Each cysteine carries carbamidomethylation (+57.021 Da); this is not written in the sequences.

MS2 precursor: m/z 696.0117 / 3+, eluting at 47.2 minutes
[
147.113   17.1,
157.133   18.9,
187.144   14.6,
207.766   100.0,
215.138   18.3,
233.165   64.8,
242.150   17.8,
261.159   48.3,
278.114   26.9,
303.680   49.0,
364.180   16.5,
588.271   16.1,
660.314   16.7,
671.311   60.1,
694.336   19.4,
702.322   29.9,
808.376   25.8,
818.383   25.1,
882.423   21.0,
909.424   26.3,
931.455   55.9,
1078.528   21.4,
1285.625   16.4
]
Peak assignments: y1 = 147.113; a2 = 233.165; b2 = 261.159; b6 = 671.311; y7 = 694.336; y8 = 808.376; y9 = 909.424; b8 = 931.455; b9 = 1078.528
Suggested sequence: IFSADHLFFVTNGTSTSNK
Confidence: 90%
Modifications: none
Formula: C94H140N24O30
Theoretical neutral mass: 2085.0167 Da
Mass error: -1.7 ppm
Bonds covered: 8 of 18
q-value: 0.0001
Observed mass: 2085.013 Da

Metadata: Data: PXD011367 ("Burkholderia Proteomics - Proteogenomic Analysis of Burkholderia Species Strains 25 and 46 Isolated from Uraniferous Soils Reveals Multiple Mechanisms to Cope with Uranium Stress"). Species: Burkholderia sp. H5.7(2011). Two Burkholderia strains isolated from uranium-contaminated soil were grown in microcosms with or without uranyl nitrate to study how they cope with uranium stress. Cell proteomes from treated and untreated cultures at day 1, the time of maximum uranium depletion, were compared by label-free shotgun proteomics alongside genome sequencing. Conditions of this sample: strain: SRS-46; genome: SAMN08567954; material: cells; treatment: untreated (no uranium); dose: 0 µM uranium; time: 1 day; medium: 4 M medium with 0.04% yeast extract. Proteolytic enzyme: trypsin. MS/MS acquired on Q Exactive.